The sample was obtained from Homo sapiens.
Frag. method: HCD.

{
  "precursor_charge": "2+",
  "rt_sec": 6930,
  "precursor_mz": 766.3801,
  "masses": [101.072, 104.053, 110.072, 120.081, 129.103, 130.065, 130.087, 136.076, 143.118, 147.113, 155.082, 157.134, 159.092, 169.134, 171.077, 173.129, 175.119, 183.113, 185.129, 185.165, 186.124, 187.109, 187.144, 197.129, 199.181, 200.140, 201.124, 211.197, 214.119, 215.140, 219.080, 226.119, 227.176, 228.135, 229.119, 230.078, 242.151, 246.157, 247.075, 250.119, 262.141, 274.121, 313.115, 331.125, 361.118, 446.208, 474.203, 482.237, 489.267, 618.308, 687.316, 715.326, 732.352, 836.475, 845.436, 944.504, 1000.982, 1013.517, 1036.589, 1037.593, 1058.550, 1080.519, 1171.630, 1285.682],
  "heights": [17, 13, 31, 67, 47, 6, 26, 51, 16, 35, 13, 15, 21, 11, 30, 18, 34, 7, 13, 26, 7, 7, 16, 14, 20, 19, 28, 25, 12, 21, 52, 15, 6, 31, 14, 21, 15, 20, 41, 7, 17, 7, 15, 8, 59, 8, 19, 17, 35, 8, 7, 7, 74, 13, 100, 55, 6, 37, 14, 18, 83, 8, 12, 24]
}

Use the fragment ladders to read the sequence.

Neutral mass 1530.746 Da (precursor m/z 766.3801, 2+).

y ions in order from the C-terminus, measured from water plus a proton (19.018):
y1 147.113: +128.095 = K
y2 262.141: +115.028 = D
y? 489.267: +227.126 = tentatively A + R, or L/I + N, or Q + V, order unknown
y? 618.308: +129.041 = E
y? 732.352: +114.044 = N
y? 845.436: +113.084 = L/I
y? 944.504: +99.068 = V
y? 1058.550: +114.046 = N
y? 1171.630: +113.080 = L/I
y? 1285.682: +114.052 = N
Taking the last y ion from MH+ leaves 246.07 = tentatively D + M, order unknown

b ions, from the N-terminus, starting at a proton (1.007):
b2 247.075: +246.068 = tentatively D + M, order unknown
b3 361.118: +114.043 = N
b4 474.203: +113.085 = L/I
b6 687.316: +213.113 = tentatively G + R, or N + V, order unknown

Putting the steps together: [246.068]NLNVLNE[227.126]DK. This is not a full sequence. Each L may be isoleucine.

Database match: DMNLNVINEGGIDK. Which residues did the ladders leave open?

DM weighs 246.067, for the gap of 246.068.
GGI weighs 227.127, for the gap of 227.126.
The peptide's calculated mass is 1530.735 Da.

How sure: 99%
Interpreted peaks:
845.436,y8
1058.550,y10
732.352,y7
361.118,b3
944.504,y9
219.080,a2
129.103,y1-H2O
247.075,b2
489.267,y5
147.113,y1
228.135,NL internal
201.124,ID-CO internal
130.087,y1-NH3
1285.682,y12
474.203,b4
200.140,NL-CO internal
262.141,y2
229.119,ID internal
104.053,M immonium
214.119,NV internal
1171.630,y11
618.308,y6
446.208,a4
687.316,b6
715.326,y7-NH3
186.124,NV-CO internal